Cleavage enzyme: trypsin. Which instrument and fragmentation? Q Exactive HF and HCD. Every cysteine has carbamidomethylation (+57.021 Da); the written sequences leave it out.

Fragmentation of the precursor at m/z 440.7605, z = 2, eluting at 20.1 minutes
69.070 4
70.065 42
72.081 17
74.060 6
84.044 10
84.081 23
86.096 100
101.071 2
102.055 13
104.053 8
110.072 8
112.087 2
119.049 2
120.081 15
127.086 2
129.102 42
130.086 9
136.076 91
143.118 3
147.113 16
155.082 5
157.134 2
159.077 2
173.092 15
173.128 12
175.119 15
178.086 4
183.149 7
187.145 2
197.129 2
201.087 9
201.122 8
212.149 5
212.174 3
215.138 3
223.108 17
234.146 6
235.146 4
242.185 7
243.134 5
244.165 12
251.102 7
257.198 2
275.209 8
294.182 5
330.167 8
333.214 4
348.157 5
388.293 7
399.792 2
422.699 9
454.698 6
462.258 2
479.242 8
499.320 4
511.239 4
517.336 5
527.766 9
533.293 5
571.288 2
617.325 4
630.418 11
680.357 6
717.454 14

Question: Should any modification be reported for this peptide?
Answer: No, there is none to report.

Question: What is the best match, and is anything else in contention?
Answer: YSLELKK (prob. 0.99)

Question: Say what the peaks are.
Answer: 84.044: imm(E-H2O) | 84.081: imm(K-NH3) | 86.096: imm(L/I) | 102.055: imm(E) | 129.102: y1-H2O | 130.086: y1-NH3 | 136.076: imm(Y) | 147.113: y1 | 173.128: internal SL-CO | 201.122: internal SL | 215.138: internal LE-CO | 223.108: a2 | 242.185: internal LK | 243.134: internal LE | 251.102: b2 | 257.198: y2-H2O | 275.209: y2 | 330.167: internal SLE | 388.293: y3 | 499.320: y4-H2O | 517.336: y4 | 630.418: y5 | 717.454: y6

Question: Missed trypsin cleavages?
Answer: n = 1; after K6.